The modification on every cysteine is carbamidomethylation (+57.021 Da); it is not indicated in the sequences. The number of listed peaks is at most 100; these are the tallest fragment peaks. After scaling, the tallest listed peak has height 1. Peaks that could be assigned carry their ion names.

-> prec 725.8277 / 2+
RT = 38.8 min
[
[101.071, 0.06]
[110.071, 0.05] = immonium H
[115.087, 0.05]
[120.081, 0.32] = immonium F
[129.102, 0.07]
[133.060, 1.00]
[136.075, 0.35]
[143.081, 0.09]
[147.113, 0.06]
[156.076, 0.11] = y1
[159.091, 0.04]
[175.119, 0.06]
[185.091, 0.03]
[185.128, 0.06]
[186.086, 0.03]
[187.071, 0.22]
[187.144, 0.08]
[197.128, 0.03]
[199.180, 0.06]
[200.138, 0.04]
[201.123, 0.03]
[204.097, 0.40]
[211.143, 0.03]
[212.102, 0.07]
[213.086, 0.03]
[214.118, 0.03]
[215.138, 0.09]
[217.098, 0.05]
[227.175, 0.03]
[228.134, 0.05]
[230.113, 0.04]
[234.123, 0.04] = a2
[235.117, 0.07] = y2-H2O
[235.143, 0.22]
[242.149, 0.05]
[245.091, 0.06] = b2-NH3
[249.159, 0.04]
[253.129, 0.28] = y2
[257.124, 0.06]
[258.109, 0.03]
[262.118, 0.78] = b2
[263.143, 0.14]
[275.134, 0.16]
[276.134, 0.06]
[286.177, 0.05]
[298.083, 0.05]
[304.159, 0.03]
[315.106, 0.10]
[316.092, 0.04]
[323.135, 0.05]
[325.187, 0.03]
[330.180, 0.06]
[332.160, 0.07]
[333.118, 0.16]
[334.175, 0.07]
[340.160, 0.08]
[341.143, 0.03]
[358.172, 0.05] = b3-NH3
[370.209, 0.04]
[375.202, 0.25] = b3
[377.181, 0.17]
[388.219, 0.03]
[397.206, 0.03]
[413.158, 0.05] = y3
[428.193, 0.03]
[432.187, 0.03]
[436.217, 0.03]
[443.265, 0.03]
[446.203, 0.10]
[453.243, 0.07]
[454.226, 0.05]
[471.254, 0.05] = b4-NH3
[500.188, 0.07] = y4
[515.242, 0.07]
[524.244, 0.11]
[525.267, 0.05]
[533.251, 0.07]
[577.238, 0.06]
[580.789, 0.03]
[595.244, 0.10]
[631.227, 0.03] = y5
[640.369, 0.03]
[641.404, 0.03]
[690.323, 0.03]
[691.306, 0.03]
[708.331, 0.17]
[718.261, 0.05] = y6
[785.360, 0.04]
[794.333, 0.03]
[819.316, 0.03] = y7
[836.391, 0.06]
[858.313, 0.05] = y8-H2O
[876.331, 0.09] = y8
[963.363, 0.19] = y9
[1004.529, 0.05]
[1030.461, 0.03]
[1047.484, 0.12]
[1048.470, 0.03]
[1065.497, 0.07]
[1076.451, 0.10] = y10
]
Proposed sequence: FNILSGTSMSCPH (tentative, 50%); or FNIISGTSMSCPH (tentative, 50%)
The I/L forms fit the peaks equally well.
Neutral mass: 1449.641 Da

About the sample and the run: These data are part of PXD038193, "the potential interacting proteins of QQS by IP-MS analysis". The sample comes from Arabidopsis thaliana. Proteolytic enzyme: trypsin. Precursors were fragmented using HCD; instrument: LTQ.